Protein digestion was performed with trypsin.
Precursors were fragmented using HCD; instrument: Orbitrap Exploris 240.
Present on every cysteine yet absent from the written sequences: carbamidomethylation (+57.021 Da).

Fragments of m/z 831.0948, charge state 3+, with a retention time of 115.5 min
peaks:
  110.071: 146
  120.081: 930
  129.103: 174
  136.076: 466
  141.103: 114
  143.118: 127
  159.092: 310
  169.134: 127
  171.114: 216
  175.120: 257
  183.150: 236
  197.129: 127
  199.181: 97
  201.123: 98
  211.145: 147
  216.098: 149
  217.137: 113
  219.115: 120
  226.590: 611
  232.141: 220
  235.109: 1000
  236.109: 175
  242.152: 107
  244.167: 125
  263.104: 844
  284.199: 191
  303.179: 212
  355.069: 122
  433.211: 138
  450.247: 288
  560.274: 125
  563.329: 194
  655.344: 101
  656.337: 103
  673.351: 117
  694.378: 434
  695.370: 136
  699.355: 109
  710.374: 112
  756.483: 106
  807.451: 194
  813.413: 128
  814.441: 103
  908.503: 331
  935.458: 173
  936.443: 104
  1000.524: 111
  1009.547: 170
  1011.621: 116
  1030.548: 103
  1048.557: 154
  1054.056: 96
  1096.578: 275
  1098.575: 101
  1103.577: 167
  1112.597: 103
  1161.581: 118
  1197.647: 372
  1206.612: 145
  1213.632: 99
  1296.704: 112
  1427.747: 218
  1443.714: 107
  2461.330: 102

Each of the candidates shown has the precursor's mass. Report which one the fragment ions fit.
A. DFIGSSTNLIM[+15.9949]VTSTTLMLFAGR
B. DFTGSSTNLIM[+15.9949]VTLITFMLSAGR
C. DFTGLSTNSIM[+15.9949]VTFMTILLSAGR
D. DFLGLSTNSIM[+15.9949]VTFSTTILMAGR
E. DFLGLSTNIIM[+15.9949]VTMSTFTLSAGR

A, peptide DFIGSSTNLIM[+15.9949]VTSTTLMLFAGR. Ion types: b and y; matched: 16 for A, 4 for B, 4 for C, 10 for D and 5 for E.

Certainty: firm, 99%
Annotated peaks:
  175.120 y1
  232.141 y2
  303.179 y3
  450.247 y4
  563.329 y5
  694.378 y6
  807.451 y7
  908.503 y8
  1009.547 y9
  1096.578 y10
  1197.647 y11
  1296.704 y12
  1443.714 y13
  263.104 b2
  433.211 b4
  935.458 b9
  235.109 a2
  143.118 int IG-CO
  171.114 int IG
  201.123 int VT
  216.098 int TN
  219.115 int FA
  120.081 immonium F